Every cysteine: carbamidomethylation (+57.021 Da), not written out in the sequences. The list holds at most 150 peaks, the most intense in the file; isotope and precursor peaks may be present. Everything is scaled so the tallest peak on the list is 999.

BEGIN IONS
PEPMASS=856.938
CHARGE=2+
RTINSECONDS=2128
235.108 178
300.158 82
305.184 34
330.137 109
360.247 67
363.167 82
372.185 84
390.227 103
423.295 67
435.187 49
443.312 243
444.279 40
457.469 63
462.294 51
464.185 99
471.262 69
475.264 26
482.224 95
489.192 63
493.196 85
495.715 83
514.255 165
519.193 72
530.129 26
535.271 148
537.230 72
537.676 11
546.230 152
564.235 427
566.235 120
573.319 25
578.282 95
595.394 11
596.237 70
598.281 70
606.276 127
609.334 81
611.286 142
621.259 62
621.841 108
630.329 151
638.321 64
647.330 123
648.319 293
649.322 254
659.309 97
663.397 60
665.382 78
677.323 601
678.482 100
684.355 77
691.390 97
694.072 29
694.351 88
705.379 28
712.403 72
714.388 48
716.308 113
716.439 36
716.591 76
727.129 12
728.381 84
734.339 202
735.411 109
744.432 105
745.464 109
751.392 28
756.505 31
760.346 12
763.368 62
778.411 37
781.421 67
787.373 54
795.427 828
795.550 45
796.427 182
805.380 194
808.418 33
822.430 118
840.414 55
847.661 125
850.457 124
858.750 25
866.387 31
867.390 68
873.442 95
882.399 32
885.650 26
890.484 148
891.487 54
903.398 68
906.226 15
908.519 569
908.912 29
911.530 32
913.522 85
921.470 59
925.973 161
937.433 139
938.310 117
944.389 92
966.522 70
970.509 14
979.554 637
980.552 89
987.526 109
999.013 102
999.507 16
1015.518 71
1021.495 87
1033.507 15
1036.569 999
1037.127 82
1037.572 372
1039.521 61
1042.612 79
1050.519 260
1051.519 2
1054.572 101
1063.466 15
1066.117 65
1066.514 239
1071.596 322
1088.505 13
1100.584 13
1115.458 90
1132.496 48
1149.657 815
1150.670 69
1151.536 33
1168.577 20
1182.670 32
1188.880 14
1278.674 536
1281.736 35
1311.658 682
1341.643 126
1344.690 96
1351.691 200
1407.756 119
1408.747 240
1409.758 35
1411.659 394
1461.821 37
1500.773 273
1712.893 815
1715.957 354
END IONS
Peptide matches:
- AYAEEIGALFIETSAK: very high
Elemental formula: C78H121N17O26
Calculated monoisotopic mass: 1711.8669 Da
Intensity explained: 45%
Bond coverage: 10 of 15
Stretches of unproven order: A1-Y2, F10-I11, E12-T13, S14-K16
Peaks accounted for: 1036.569 [y10]; 795.427 [y7]; 1149.657 [y11]; 1712.893 [parent]; 979.554 [y9]; 677.323 [b6]; 908.519 [y8]; 1278.674 [y12]; 564.235 [b5]; 1037.572 [y10 M+1]; 649.322 [a6]; 734.339 [b7]; 805.380 [b8]; 796.427 [y7 M+1]; 235.108 [b2]; 546.230 [b5-H2O]; 535.271 [y5]; 890.484 [y8-H2O]; 1407.756 [y13]; 659.309 [b6-H2O]; 980.552 [y9 M+1]; 493.196 [internal YAEE]; 300.158 [internal EIG]; 1150.670 [y11 M+1]; 787.373 [b8-H2O]; 891.487 [y8-H2O M+1]; 435.187 [b4]; 778.411 [y7-NH3]; 305.184 [y3]

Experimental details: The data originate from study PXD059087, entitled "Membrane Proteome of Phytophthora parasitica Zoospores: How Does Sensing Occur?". The sample derives from Phytophthora nicotianae. Sample details: material: zoospore flagella membrane fraction; time: zoospore stage; medium: V8 liquid medium, then 2% water agar for 7 days, zoospores released in water; extract: membrane-enriched (Mem-PER), SDS-PAGE gel band in-gel tryptic digest. The digesting enzyme was trypsin. Instrument used: timsTOF Pro.